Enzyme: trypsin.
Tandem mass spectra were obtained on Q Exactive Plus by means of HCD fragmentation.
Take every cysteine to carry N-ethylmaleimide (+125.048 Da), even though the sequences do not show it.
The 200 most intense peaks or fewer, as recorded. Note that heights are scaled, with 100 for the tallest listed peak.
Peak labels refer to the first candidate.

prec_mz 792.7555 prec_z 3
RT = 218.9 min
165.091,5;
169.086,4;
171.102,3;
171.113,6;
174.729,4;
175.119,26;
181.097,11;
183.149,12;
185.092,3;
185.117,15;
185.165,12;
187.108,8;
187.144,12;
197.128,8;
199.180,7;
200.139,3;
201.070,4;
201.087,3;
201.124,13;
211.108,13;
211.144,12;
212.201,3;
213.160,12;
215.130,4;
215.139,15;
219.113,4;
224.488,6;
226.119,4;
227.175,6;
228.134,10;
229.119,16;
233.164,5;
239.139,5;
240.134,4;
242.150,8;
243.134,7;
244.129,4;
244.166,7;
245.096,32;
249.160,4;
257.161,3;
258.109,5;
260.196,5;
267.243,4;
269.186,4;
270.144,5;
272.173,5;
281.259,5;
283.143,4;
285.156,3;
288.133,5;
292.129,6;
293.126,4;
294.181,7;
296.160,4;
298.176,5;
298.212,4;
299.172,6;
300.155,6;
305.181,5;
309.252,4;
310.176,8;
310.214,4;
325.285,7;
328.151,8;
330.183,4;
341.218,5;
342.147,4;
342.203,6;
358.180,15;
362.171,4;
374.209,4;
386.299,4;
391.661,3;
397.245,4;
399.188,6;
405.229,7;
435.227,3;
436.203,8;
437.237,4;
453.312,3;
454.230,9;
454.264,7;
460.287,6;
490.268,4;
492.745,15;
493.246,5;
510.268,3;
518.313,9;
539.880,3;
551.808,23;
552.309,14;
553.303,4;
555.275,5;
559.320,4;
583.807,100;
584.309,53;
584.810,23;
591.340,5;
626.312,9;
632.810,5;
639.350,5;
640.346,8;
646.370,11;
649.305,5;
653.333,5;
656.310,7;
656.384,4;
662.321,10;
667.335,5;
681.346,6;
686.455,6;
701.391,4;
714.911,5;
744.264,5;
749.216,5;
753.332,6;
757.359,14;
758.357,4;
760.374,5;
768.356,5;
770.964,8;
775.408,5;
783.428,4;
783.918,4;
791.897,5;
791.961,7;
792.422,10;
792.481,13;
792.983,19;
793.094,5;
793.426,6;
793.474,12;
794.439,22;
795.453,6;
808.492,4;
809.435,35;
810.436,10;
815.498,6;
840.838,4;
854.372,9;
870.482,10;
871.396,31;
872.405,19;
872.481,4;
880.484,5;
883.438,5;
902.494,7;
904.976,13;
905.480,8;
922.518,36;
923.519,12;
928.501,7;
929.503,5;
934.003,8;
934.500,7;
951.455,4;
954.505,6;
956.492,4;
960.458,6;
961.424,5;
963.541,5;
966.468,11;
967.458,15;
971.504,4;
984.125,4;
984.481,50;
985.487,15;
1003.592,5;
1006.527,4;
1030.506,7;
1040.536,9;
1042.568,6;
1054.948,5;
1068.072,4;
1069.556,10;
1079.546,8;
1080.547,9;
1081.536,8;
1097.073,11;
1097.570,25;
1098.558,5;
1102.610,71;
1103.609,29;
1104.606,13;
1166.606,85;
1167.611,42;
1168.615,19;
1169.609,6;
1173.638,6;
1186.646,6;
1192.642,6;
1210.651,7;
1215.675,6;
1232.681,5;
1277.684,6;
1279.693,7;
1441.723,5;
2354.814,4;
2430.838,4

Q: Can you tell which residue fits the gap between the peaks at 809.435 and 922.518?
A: Here the gap is 113.083, a match for leucine or isoleucine (L/I) with its residue mass of 113.084.

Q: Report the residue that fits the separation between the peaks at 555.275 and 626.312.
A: That is a gap of 71.037, so it matches alanine (A) (residue mass 71.037).

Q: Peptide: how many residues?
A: Peptide length = 20 residues.

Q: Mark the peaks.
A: {"175.119": "y1", "405.229": "y3", "518.313": "y4", "646.370": "y5", "809.435": "y6", "922.518": "y7", "1069.556": "y8", "1166.606": "y9", "583.807": "y9++", "1279.693": "y10", "640.346": "y10++", "555.275": "b5", "626.312": "b6", "757.359": "b7", "871.396": "b8", "984.481": "b9", "1097.570": "b10", "1210.651": "b11", "257.161": "y2-NH3", "1102.610": "y9-CH4SO", "551.808": "y9-CH4SO++", "181.097": "b2-H2O", "294.181": "b3-H2O", "854.372": "b8-NH3", "966.468": "b9-H2O", "967.458": "b9-NH3", "1079.546": "b10-H2O", "1080.547": "b10-NH3", "1192.642": "b11-H2O", "171.113": "a2", "956.492": "a9", "183.149": "internal PL-CO", "199.180": "internal LL-CO", "200.139": "internal LN-CO", "201.087": "internal EA", "211.144": "internal PL", "227.175": "internal LL", "228.134": "internal LN", "242.150": "internal QL", "245.096": "internal PM[+15.9949]", "292.129": "internal YQ", "341.218": "internal NLL", "358.180": "internal LPM[+15.9949]", "454.230": "internal PLNE", "649.305": "internal PM[+15.9949]IYQ", "656.310": "internal PLNEAM", "552.309": "y9-CH4SO++ 13C", "584.309": "y9++ 13C", "584.810": "y9++ 13C2", "758.357": "b7 13C", "810.436": "y6 13C", "872.405": "b8 13C", "923.519": "y7 13C", "985.487": "b9 13C", "1103.609": "y9-CH4SO 13C", "1104.606": "y9-CH4SO 13C2", "1167.611": "y9 13C", "1168.615": "y9 13C2", "1169.609": "y9 13C3"}

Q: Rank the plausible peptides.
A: TPLNEAMNLLLPM[+15.9949]IYQLMVR
Match confidence: 98%